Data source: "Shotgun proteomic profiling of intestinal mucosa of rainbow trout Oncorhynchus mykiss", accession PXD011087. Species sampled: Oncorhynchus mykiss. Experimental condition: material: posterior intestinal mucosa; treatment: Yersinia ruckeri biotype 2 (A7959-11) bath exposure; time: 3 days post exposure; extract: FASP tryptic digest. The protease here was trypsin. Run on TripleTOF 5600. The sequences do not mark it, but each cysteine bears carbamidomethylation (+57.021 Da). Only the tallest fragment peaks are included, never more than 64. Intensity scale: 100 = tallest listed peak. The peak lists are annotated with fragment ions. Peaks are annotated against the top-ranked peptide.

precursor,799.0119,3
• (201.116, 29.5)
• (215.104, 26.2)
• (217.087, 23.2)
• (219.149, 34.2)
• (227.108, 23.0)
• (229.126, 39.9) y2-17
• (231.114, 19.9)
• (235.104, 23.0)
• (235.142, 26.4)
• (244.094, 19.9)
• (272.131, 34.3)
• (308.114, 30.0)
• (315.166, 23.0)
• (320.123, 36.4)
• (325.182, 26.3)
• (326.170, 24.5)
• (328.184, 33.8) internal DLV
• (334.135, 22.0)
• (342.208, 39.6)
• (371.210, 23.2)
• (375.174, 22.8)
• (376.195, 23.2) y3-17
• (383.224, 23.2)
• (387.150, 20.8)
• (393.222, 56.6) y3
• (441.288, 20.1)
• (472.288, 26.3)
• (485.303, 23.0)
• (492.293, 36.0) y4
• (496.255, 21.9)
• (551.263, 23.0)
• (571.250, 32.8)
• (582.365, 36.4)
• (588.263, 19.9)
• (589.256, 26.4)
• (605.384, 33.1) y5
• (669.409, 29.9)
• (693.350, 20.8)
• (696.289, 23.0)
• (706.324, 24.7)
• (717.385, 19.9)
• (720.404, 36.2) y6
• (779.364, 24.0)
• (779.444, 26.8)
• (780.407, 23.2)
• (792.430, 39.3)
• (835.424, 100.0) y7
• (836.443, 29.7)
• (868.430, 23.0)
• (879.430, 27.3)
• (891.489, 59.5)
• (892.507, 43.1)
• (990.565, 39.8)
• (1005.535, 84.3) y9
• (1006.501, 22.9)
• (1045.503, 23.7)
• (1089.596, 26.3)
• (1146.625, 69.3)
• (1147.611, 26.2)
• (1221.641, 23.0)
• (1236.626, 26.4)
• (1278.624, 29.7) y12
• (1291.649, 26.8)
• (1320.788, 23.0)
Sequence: FCFEGMEESGSEGLDDLVFAR
Estimated probability: 90%
Alternatives: none in contention
Calculated mass: 2394.0144 Da
Mass error: -0.2 ppm
Protein match: Cytosolic non-specific dipeptidase (LOC110496332, A0A8C7VUS7)
Location: 192-212
Precursor neutral mass: 2394.014 Da
Order not fixed by the main ion series: F1-S9, G10-E12, G13-L14, F19-R21